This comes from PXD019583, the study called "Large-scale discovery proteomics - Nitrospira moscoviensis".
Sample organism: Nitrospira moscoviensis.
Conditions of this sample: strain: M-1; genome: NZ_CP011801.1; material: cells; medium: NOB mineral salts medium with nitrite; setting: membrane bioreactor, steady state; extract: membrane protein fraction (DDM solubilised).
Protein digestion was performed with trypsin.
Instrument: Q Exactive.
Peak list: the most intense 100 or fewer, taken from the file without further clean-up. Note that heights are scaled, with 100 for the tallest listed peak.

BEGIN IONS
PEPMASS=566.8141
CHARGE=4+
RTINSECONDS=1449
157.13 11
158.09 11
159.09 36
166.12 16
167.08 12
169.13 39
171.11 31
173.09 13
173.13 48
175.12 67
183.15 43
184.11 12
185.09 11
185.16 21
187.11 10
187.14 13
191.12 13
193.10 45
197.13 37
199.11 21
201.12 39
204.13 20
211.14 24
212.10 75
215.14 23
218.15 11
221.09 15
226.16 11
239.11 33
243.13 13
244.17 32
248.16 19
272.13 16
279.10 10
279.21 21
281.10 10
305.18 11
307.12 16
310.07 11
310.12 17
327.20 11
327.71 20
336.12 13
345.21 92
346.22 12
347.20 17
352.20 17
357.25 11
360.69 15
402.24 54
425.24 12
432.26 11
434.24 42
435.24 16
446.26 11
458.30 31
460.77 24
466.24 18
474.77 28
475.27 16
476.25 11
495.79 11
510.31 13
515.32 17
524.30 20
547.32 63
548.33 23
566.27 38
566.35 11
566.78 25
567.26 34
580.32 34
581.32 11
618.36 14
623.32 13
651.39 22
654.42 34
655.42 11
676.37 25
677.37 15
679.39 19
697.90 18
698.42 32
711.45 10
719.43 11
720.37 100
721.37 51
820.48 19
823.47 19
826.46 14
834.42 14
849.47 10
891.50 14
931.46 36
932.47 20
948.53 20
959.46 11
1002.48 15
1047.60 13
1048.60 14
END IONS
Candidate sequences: {"THLK[+57.0215]GPTGVVIGYDDPVLPTK": "moderate"}
Measured neutral mass: 2263.227 Da
Explained peaks: 248.16 -> y2 | 345.21 -> y3 | 458.30 -> y4 | 654.42 -> y6 | 327.71 -> y6++ | 239.11 -> b2 | 352.20 -> b3 | 425.24 -> b8++ | 948.53 -> b9 | 474.77 -> b9++ | 1047.60 -> b10 | 524.30 -> b10++ | 327.20 -> y3-H2O | 346.22 -> y3 iso1 | 475.27 -> b9++ iso1 | 655.42 -> y6 iso1 | 1048.60 -> b10 iso1